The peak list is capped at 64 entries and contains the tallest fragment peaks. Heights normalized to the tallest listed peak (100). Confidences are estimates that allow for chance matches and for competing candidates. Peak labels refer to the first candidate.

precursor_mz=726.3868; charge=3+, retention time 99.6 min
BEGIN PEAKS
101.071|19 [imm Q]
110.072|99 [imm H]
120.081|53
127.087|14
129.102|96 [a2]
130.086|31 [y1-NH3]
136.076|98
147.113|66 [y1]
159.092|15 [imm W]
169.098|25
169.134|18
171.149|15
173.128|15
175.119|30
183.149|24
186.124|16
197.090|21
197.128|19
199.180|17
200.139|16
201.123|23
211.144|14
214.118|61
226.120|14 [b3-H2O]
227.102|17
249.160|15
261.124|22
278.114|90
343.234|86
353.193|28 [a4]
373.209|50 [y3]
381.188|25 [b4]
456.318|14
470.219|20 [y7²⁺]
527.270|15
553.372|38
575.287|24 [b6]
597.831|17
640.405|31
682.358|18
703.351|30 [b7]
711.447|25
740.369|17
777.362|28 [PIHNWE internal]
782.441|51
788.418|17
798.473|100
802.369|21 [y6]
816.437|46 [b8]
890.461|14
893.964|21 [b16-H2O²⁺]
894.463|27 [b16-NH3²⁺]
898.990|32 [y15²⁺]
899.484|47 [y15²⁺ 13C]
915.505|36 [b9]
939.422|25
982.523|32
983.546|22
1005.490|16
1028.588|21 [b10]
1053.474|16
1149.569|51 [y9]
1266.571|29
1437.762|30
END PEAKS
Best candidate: GVSHPPQIVLPIHNWEPEK
Reliability: 99%
Also possible: none found
Formula: C101H153N27O27; Monoisotopic mass: 2176.1429 Da; Error: -2.0 ppm; Protein match: Integrin alpha-8 (Itga8, A2ARA8); Organism: Mus musculus; Observed mass: 2176.139 Da

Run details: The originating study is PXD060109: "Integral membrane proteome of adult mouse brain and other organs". The sample was taken from Mus musculus. Conditions of this sample: genotype: wild type; material: lung; extract: integral membrane fraction (carbonate-extracted); time: adult. Protein digestion was performed with trypsin.